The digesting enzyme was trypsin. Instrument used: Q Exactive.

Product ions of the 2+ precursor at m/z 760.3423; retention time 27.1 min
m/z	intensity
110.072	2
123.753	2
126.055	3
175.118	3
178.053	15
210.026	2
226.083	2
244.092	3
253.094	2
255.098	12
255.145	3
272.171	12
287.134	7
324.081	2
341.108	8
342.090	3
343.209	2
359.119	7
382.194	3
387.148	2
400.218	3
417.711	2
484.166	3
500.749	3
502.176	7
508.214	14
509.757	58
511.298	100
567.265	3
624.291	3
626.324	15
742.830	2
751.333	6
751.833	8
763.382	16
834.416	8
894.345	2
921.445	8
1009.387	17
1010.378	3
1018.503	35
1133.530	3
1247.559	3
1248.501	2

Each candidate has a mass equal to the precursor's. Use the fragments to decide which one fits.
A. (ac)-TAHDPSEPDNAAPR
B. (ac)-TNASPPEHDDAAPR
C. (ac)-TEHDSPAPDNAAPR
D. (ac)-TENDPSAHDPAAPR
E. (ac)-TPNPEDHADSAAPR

Option D. b and y ions matched: 4 for A, 4 for B, 6 for C, 21 for D and 4 for E.

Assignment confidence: 99%
Labelled peaks: imm. H (110.072), y(1) (175.118), internal-EN-H2O (226.083), internal-EN (244.092), internal-HD (253.094), b(2)-H2O (255.098), y(2)-NH3 (255.145), y(2) (272.171), internal-END-H2O (341.108), y(3) (343.209), internal-END (359.119), y(7)(2+) (382.194), b(3) (387.148), y(8)(2+) (417.711), b(4)-H2O (484.166), y(10)-H2O(2+) (500.749), b(4) (502.176), internal-PSAHD (508.214), y(10)(2+) (509.757), y(5) (511.298), y(11)(2+) (567.265), y(12)(2+) (624.291), y(6) (626.324), p-H2O(2+) (751.333), p-NH3(2+) (751.833), y(7) (763.382), y(8) (834.416), b(8) (894.345), y(9) (921.445), b(9) (1009.387), y(10) (1018.503), y(11) (1133.530), y(12) (1247.559), b(12) (1248.501)